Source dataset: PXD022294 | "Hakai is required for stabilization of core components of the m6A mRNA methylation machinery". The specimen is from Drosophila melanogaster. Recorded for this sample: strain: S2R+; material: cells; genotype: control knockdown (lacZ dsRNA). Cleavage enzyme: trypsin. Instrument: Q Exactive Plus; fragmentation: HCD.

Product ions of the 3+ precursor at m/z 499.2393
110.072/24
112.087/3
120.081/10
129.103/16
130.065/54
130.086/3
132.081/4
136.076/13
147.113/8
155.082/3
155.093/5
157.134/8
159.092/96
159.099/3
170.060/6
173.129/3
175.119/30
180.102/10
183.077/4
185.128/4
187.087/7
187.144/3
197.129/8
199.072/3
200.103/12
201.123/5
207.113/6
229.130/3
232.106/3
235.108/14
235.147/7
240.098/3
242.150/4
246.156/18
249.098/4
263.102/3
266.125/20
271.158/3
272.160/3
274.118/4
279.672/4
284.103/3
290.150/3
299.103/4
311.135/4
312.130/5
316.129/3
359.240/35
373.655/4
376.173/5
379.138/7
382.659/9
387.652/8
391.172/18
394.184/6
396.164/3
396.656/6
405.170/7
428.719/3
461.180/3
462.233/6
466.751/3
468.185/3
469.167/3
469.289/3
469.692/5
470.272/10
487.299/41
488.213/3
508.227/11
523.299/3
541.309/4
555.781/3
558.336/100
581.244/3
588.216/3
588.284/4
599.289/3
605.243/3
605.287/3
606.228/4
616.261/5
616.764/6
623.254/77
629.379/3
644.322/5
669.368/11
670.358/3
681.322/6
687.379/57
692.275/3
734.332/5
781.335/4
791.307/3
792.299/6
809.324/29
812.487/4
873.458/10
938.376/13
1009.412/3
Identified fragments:
H immonium	110.072
R-NH3 immonium	112.087
int LA-CO	157.134
W immonium	159.092
y1+	175.119
int LA	185.128
int AQ	200.103
y2-NH3+	229.130
int QL	242.150
y2+	246.156
b2-NH3+	249.098
b2+	266.125
y5-NH3++	271.158
y5++	279.672
b5++	312.130
int WE	316.129
y3+	359.240
b3-H2O+	376.173
b3+	394.184
b6-H2O++	396.164
b6-NH3++	396.656
b6++	405.170
y7-NH3++	428.719
b7-NH3++	461.180
y4-H2O+	469.289
b7++	469.692
y4-NH3+	470.272
y4+	487.299
b4+	508.227
y5-NH3+	541.309
y5+	558.336
b5-H2O+	605.243
b5-NH3+	606.228
b5+	623.254
y6-H2O+	669.368
y6-NH3+	670.358
y6+	687.379
b6-NH3+	792.299
y7+	873.458
b7+	938.376
b8+	1009.412
Proposed peptide: HQQNDWEAQLAR
Match probability: 0.99
Mods: none; Calculated monoisotopic mass: 1494.6964 Da; Explained intensity: 64%; Backbone bonds with an ion: 10 of 11; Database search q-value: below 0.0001; Protein's organism: Drosophila melanogaster; Neutral mass: 1494.696 Da; Order taken from the database: H1-Q2